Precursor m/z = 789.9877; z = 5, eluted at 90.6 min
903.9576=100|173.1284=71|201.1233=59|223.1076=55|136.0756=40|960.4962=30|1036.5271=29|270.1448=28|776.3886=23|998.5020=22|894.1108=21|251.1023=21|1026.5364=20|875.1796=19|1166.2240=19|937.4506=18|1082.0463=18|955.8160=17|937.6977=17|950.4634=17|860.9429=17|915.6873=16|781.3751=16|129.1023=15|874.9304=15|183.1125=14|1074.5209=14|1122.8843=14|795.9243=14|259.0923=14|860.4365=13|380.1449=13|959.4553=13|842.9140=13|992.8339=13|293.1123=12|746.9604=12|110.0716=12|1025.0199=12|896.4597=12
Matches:
#1 LSSYEEMLQSVKEQMDQISESNHLIHLSNTNNVK	high
Modified residues: none | Theoretical neutral mass: 3944.8884 Da | Share of listed intensity explained: 70% | Bond coverage: 11 of 33 | Source protein: Exocyst complex component 1 (EXOC1, Q9NV70)
Fragment matches: [(776.3886, "y7"), (1026.5364, "y9"), (795.9243, "y14++"), (860.4365, "y15++"), (903.9576, "y16++"), (960.4962, "y17++"), (1082.0463, "y19++"), (955.8160, "y25+++"), (998.5020, "y26+++"), (1122.8843, "y29+++"), (201.1233, "b2"), (129.1023, "y1-H2O"), (183.1125, "b2-H2O"), (270.1448, "b3-H2O"), (173.1284, "a2"), (223.1076, "internal SY-CO"), (251.1023, "internal SY"), (259.0923, "internal EE"), (293.1123, "internal YE"), (380.1449, "internal SYE"), (110.0716, "H immonium"), (136.0756, "Y immonium"), (860.9429, "y15++ isotope")]

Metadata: In terms of species, the sample is from Homo sapiens. The sample: extract: whole proteome; method: triplex SILAC (light/medium/heavy), basic reversed-phase fractionation, Q Exactive; silac mix: light lenalidomide 1 uM, medium lenalidomide 10 uM, heavy DMSO; fraction: 04. The proteins were cleaved with trypsin. Acquired with HCD fragmentation.